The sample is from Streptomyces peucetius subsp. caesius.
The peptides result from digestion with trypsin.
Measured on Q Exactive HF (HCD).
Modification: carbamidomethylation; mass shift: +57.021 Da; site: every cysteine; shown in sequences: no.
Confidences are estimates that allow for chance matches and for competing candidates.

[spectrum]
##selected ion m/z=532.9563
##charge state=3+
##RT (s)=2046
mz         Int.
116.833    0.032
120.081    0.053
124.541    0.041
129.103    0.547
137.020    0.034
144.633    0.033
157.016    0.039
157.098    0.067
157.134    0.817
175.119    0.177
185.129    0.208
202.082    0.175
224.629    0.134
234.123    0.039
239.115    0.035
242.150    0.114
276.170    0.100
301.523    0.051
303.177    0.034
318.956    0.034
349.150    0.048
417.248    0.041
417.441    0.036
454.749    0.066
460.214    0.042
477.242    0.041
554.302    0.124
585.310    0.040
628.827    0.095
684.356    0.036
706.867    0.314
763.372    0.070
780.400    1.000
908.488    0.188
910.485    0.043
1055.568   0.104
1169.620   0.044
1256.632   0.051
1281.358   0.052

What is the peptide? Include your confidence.
AIGVSNFKPEHLER
How sure: 0.99

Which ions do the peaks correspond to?
y(6) (780.400); a(2) (157.134); internal GV-CO (129.103); y(12)²⁺ (706.867); b(2) (185.129); y(7) (908.488); y(1) (175.119); internal SN (202.082); y(4) (554.302); b(3) (242.150); y(8) (1055.568); internal FK (276.170); y(10)²⁺ (628.827); y(6)-NH3 (763.372); internal GV (157.098); y(7)²⁺ (454.749); Imm-F (120.081); y(10) (1256.632); internal SNF (349.150); y(9) (1169.620); y(3) (417.248); y(9)²⁺ (585.310)

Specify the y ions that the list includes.
y1, y3, y4, y6, y7, y8, y9, y10 and y12.

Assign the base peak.
The peak at m/z 780.400 is assigned to y(6), which represents the last 6 residues (PEHLER), charge 1+.

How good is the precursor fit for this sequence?
The calculated m/z comes out at 532.9546, for an error of +3.2 ppm.

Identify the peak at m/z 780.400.
The ion y(6) accounts for m/z 780.400: the last 6 residues (PEHLER), charge 1+.